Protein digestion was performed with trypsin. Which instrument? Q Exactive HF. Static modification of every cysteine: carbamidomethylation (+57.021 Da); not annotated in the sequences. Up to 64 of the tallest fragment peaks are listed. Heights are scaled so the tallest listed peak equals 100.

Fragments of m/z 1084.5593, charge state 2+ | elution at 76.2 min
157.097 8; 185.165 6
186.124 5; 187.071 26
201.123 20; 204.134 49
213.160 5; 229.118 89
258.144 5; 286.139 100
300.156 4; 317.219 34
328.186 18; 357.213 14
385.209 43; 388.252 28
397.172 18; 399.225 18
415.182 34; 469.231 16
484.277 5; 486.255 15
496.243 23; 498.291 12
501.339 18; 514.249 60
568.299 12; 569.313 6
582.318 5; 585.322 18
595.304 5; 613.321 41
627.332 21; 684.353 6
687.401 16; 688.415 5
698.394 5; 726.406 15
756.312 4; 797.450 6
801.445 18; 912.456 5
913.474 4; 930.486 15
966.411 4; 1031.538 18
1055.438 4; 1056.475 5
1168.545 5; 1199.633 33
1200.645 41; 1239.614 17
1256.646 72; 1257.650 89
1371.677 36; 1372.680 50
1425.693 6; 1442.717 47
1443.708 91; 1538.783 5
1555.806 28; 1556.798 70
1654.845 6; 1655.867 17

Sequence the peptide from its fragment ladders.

Given a precursor m/z of 1084.5593 and a charge of 2+, the neutral mass equals 2167.104 Da.

y ions read from the C-terminal end; the starting point is water plus a proton (19.018):
y2 204.134: +185.116 = a mass that would fit G + K
y3 317.219: +113.085 = L/I
y4 388.252: +71.033 = A
y5 501.339: +113.087 = L/I
y? 687.401: +186.062 = a mass that would fit W, or A + D, or E + G
y? 801.445: +114.044 = N
y? 930.486: +129.041 = E
y? 1031.538: +101.052 = T
y? 1199.633: +168.095 = a mass that would fit A + P
y? 1256.646: +57.013 = G
y? 1371.677: +115.031 = D
y? 1442.717: +71.040 = A
y? 1555.806: +113.089 = L/I
Last y -> MH+ (whole peptide): 612.31 = a gap, not read here

b ions, from the N-terminus, starting at a proton (1.007):
b2 229.118: +228.111 = a mass that would fit D + L/I, or E + V, or M + P
b3 328.186: +99.068 = V
b4 385.209: +57.023 = G
b5 514.249: +129.040 = E
b6 613.321: +99.072 = V
b7 726.406: +113.085 = L/I
b8 797.450: +71.044 = A

What the steps support is <gap 228.111>VGEVLADG<gap 168.095>TEN<gap 186.062>LAL<gap 185.116>; they leave the rest open. Read L as L or I.

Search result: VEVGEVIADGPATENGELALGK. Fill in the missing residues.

- VE: calculated 228.111, observed 228.111
- PA: calculated 168.090, observed 168.095
- GE: calculated 186.064, observed 186.062
- GK: calculated 185.116, observed 185.116
The whole peptide comes to 2167.101 Da, against 2167.104 measured.

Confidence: firm
Explained peaks: 286.139: EVG internal | 1257.650: y(13) isotope | 229.118: b(2) | 1256.646: y(13) | 514.249: b(5) | 1372.680: y(14) isotope | 204.134: y(2) | 1442.717: y(15) | 385.209: b(4) | 1200.645: y(12) isotope | 613.321: b(6) | 1371.677: y(14) | 415.182: EVGE internal | 317.219: y(3) | 1199.633: y(12) | 388.252: y(4) | 1555.806: y(16) | 187.071: GE internal | 496.243: b(5)-H2O | 201.123: a(2) | 399.225: GEVI internal | 801.445: y(8) | 1031.538: y(10) | 328.186: b(3) | 585.322: a(6) | 501.339: y(5) | 1239.614: y(13)-NH3 | 687.401: y(7) | 486.255: a(5) | 726.406: b(7) | 930.486: y(9) | 357.213: a(4) | 157.097: VG internal | 1425.693: y(15)-NH3 | 1654.845: y(17) | 797.450: b(8) | 185.165: VI-CO internal | 213.160: VI internal | 186.124: y(2)-H2O | 595.304: b(6)-H2O | 912.456: b(9) | 1538.783: y(16)-NH3 | 913.474: y(9)-NH3 | 300.156: IAD internal